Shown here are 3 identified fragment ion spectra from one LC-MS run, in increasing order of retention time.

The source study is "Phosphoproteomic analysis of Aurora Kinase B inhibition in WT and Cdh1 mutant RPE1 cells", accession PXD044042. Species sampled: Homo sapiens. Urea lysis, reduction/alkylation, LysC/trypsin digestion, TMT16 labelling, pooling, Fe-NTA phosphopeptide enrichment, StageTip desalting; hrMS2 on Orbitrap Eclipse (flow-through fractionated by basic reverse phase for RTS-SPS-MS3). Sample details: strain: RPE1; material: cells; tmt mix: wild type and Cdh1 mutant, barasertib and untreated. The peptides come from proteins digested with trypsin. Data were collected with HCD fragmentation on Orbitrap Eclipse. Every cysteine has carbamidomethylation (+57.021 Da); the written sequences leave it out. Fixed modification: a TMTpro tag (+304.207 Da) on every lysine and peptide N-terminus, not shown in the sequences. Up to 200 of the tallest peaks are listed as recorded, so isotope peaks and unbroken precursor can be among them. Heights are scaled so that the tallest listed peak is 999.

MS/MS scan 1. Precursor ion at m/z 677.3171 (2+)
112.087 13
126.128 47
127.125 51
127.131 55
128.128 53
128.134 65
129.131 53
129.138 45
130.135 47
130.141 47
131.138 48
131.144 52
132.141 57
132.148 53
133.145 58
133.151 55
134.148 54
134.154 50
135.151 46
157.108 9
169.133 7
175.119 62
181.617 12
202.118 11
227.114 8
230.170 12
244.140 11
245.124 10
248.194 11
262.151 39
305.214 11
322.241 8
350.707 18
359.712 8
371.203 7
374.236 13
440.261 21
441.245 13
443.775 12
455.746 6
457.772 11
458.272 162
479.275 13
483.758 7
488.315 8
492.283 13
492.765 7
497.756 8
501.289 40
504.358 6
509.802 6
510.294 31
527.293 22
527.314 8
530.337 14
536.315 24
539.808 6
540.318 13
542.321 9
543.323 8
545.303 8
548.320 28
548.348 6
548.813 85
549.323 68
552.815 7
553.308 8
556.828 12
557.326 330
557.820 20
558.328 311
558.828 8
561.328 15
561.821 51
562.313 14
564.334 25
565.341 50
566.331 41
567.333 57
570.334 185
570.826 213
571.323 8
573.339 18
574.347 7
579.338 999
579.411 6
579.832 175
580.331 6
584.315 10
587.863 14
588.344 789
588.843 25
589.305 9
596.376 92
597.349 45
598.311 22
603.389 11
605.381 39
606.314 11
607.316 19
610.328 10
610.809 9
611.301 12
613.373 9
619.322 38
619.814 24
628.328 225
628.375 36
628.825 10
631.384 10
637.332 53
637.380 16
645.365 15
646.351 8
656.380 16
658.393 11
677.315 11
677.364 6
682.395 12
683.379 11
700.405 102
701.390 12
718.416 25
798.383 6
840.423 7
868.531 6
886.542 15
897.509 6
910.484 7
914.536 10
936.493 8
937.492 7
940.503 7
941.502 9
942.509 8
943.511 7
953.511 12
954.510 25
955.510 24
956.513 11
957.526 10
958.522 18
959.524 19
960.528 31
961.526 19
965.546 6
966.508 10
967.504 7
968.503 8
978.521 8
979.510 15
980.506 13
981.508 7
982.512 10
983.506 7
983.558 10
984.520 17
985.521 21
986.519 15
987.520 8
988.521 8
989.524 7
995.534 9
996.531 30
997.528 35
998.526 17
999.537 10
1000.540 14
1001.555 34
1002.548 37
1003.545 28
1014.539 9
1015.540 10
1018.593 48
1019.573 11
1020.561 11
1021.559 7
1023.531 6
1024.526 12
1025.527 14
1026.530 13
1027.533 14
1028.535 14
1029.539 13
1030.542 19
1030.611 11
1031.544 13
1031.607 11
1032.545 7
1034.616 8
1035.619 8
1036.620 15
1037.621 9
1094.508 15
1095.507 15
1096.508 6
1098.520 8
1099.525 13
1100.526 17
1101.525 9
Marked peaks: {"628.33": "prec-H3PO4++", "458.27": "y4+", "128.13": "tag reporter", "175.12": "y1+", "133.15": "tag reporter", "132.14": "tag reporter", "127.13": "tag reporter", "133.15": "tag reporter", "134.15": "tag reporter", "132.15": "tag reporter", "129.13": "tag reporter", "128.13": "tag reporter", "131.14": "tag reporter", "127.13": "tag reporter", "134.15": "tag reporter", "131.14": "tag reporter", "126.13": "tag reporter", "130.14": "tag reporter", "130.14": "tag reporter", "135.15": "tag reporter", "129.14": "tag reporter", "262.15": "y2+", "527.29": "y5-H3PO4+", "440.26": "y4-H2O+", "530.34": "b2-H3PO4+", "441.25": "y4-NH3+", "112.09": "Imm-R-NH3", "244.14": "y2-H2O+", "305.21": "tag ion", "677.32": "prec++", "245.12": "y2-NH3+", "631.38": "b3-H3PO4+", "628.83": "prec-H3PO4++ iso1", "157.11": "y1-H2O+", "497.76": "b6-H3PO4++", "798.38": "b4-H3PO4+"}
Call: S(ph)RTS(ph)PVSR [highly likely]
Modified residues: phosphorylation on S1 and phosphorylation on S4
Chemical formula: C43[13C]7H91N15[15N]2O22P2
Monoisotopic mass: 1352.6175 Da
Bonds covered: 3 of 7
Order taken from the database: S1-S4, P5-V6

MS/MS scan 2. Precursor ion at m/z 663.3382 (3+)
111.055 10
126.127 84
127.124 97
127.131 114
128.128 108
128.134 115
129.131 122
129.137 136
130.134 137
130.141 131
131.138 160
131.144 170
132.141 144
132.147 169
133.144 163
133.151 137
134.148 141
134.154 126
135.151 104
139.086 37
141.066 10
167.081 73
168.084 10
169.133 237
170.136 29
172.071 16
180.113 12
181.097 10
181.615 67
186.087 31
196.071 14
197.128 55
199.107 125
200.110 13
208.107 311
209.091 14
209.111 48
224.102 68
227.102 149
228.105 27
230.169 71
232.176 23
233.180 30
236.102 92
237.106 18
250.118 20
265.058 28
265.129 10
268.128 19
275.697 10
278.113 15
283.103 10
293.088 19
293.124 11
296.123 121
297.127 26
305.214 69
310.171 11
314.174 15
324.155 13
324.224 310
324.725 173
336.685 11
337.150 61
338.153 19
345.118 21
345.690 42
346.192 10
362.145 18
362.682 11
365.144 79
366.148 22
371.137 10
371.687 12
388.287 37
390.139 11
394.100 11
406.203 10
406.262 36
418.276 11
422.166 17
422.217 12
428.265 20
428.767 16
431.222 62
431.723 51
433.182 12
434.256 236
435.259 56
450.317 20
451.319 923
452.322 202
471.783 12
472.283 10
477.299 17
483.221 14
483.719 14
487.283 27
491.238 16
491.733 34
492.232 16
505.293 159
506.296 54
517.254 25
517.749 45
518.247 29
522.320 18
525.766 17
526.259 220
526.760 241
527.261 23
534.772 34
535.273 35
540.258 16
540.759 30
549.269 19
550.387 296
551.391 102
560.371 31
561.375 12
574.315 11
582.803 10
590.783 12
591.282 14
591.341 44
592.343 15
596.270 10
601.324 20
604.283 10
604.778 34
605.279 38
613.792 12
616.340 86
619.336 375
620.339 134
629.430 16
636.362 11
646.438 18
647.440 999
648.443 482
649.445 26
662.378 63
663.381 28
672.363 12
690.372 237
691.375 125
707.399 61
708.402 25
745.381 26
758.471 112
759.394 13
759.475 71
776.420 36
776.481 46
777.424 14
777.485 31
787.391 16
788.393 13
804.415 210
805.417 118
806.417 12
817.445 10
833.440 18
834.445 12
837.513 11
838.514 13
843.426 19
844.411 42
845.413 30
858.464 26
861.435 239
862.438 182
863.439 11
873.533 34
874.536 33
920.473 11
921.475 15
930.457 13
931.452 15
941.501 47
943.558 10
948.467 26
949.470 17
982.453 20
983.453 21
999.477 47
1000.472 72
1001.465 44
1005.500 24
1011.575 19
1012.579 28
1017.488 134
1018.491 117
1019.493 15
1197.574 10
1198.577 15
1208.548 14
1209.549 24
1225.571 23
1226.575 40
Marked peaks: {"647.44": "y3+", "451.32": "y1+", "648.44": "y3+ iso1", "619.34": "b3+", "324.22": "y3++", "550.39": "y2+", "861.44": "b6+", "690.37": "b4+", "169.13": "int. PV-CO", "434.26": "b1+", "804.42": "b5+", "452.32": "y1+ iso1", "862.44": "b6+ iso1", "324.73": "y3++ iso1", "131.14": "tag reporter", "132.15": "tag reporter", "133.14": "tag reporter", "131.14": "tag reporter", "505.29": "b2+", "227.10": "int. PE", "132.14": "tag reporter", "134.15": "tag reporter", "130.13": "tag reporter", "133.15": "tag reporter", "129.14": "tag reporter", "620.34": "b3+ iso1", "1017.49": "b8-H3PO4+", "130.14": "tag reporter", "134.15": "tag reporter", "199.11": "int. PE-CO", "691.38": "b4+ iso1", "129.13": "tag reporter", "805.42": "b5+ iso1", "1018.49": "b8-H3PO4+ iso1", "128.13": "tag reporter", "127.13": "tag reporter", "758.47": "y4-H2O+", "128.13": "tag reporter", "135.15": "tag reporter", "551.39": "y2+ iso1", "127.12": "tag reporter", "126.13": "tag reporter", "759.48": "y4-H2O+ iso1", "305.21": "tag ion", "662.38": "a4+", "435.26": "b1+ iso1", "197.13": "int. PV", "506.30": "b2+ iso1", "776.48": "y4+", "591.34": "a3+", "844.41": "b6-NH3+", "406.26": "a1+", "776.42": "a5+", "873.53": "y5+", "874.54": "y5+ iso1", "777.49": "y4+ iso1", "186.09": "int. AN", "845.41": "b6-NH3+ iso1", "170.14": "int. PV-CO iso1", "663.38": "a4+ iso1", "265.06": "int. S(ph)P", "487.28": "b2-H2O+", "228.11": "int. PE iso1", "948.47": "b7+", "649.45": "y3+ iso2", "428.27": "y5-H2O++", "601.32": "b3-H2O+", "843.43": "b6-H2O+", "833.44": "a6+", "949.47": "b7+ iso1", "477.30": "a2+", "629.43": "y3-H2O+", "787.39": "b5-NH3+", "172.07": "int. NG", "428.77": "y5-H2O++ iso1", "1019.49": "b8-H3PO4+ iso2", "592.34": "a3+ iso1", "777.42": "a5+ iso1", "209.09": "int. PE-H2O", "200.11": "int. PE-CO iso1", "324.16": "int. PEP", "930.46": "b7-H2O+", "788.39": "b5-NH3+ iso1", "471.78": "y6-H3PO4++", "806.42": "b5+ iso2", "672.36": "b4-H2O+", "834.45": "a6+ iso1", "394.10": "int. S(ph)PE", "863.44": "b6+ iso2", "920.47": "a7+", "472.28": "y6-H3PO4++ iso1", "275.70": "y2++"}
Call: EANANGSS(ph)PEPVK [almost certain]
Modified residues: phosphorylation on S8
Chemical formula: C69[13C]14H137N18[15N]4O31P
Monoisotopic mass: 1986.9909 Da
Bonds covered: 12 of 12
Order taken from the database: none

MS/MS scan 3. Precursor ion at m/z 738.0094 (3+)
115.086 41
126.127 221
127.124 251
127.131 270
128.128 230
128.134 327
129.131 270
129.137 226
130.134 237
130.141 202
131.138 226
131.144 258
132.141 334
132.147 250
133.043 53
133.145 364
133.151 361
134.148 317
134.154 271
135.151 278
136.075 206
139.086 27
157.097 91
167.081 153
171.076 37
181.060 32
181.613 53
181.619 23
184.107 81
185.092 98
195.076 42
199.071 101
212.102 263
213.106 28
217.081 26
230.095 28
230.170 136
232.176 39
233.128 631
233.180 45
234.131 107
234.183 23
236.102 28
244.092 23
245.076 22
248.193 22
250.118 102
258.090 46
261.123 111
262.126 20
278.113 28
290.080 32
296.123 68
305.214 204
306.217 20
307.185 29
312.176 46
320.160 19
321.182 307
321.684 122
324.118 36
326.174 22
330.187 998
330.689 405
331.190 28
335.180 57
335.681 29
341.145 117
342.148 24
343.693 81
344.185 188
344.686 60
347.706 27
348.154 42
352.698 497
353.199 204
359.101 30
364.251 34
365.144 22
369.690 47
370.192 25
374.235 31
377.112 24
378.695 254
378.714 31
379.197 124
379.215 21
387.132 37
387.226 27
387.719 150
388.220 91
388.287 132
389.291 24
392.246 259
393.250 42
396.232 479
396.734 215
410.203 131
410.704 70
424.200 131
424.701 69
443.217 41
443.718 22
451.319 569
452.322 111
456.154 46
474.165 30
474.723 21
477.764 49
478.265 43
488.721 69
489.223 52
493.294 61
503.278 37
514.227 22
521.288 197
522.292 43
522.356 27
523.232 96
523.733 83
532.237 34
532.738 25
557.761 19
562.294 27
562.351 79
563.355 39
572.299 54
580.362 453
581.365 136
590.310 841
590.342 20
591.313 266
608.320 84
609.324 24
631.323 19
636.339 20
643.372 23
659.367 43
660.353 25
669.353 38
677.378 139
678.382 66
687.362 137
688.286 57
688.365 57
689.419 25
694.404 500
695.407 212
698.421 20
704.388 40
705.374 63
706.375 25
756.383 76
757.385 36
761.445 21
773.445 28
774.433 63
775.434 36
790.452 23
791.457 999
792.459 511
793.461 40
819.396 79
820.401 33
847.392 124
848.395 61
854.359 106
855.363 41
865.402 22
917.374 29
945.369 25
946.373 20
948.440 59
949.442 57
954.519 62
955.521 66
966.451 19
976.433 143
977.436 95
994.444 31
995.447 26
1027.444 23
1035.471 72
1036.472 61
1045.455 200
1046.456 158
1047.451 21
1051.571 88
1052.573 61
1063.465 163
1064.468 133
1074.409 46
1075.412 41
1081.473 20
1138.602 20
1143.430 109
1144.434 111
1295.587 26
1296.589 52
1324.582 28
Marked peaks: {"791.46": "y4+", "590.31": "b3-H3PO4+", "233.13": "int. PY-CO", "451.32": "y1+", "792.46": "y4+ iso1", "694.40": "y3+", "396.23": "y4++", "580.36": "y2+", "133.15": "tag reporter", "133.15": "tag reporter", "132.14": "tag reporter", "128.13": "tag reporter", "134.15": "tag reporter", "135.15": "tag reporter", "134.15": "tag reporter", "127.13": "tag reporter", "129.13": "tag reporter", "591.31": "b3-H3PO4+ iso1", "212.10": "int. PN", "392.25": "b1+", "131.14": "tag reporter", "127.12": "tag reporter", "132.15": "tag reporter", "130.13": "tag reporter", "128.13": "tag reporter", "131.14": "tag reporter", "129.14": "tag reporter", "126.13": "tag reporter", "396.73": "y4++ iso1", "695.41": "y3+ iso1", "136.08": "Imm-Y", "305.21": "tag ion", "130.14": "tag reporter", "521.29": "b2+", "1063.47": "b7-H3PO4+", "167.08": "int. SP-H2O", "387.72": "y4-NH3++", "976.43": "b6-H3PO4+", "677.38": "y3-NH3+", "687.36": "b4-H3PO4+", "581.37": "y2+ iso1", "1064.47": "b7-H3PO4+ iso1", "847.39": "b5-H3PO4+", "341.15": "int. PNE", "1144.43": "b7-H2O+ iso1", "452.32": "y1+ iso1", "261.12": "int. PY", "1143.43": "b7-H2O+", "234.13": "int. PY-CO iso1", "199.07": "int. ES-H2O", "185.09": "int. SP", "977.44": "b6-H3PO4+ iso1", "157.10": "int. SP-CO", "388.22": "y4-NH3++ iso1", "1051.57": "y6+", "184.11": "int. PN-CO", "562.35": "y2-H2O+", "955.52": "y5+ iso1", "678.38": "y3-NH3+ iso1", "774.43": "y4-NH3+", "954.52": "y5+", "1052.57": "y6+ iso1", "848.40": "b5-H3PO4+ iso1", "493.29": "a2+", "688.29": "b3+", "688.37": "b4-H3PO4+ iso1", "133.04": "Imm-C(cam)", "477.76": "y5++", "258.09": "int. PC", "1074.41": "b6+", "478.27": "y5++ iso1", "522.29": "b2+ iso1", "393.25": "b1+ iso1", "348.15": "int. SPY", "1075.41": "b6+ iso1", "793.46": "y4+ iso2", "563.36": "y2-H2O+ iso1", "387.13": "int. PCE", "503.28": "b2-H2O+", "775.43": "y4-NH3+ iso1", "364.25": "a1+", "290.08": "int. CE", "359.10": "int. CES-H2O", "474.17": "int. PCES", "917.37": "a5+", "213.11": "int. PN iso1", "773.45": "y4-H2O+", "230.10": "int. PC-CO", "387.23": "y4-H2O++", "347.71": "y3++", "217.08": "int. ES", "945.37": "b5+", "377.11": "int. CES", "342.15": "int. PNE iso1", "244.09": "int. NE", "1138.60": "y7+", "306.22": "tag ion iso1", "946.37": "b5+ iso1", "262.13": "int. PY iso1"}
Call: SES(ph)PCESPYPNEK [almost certain]
Modified residues: phosphorylation on S3
Chemical formula: C79[13C]14H145N18[15N]4O35PS
Monoisotopic mass: 2211.0052 Da
Bonds covered: 11 of 12
Order taken from the database: P4-C5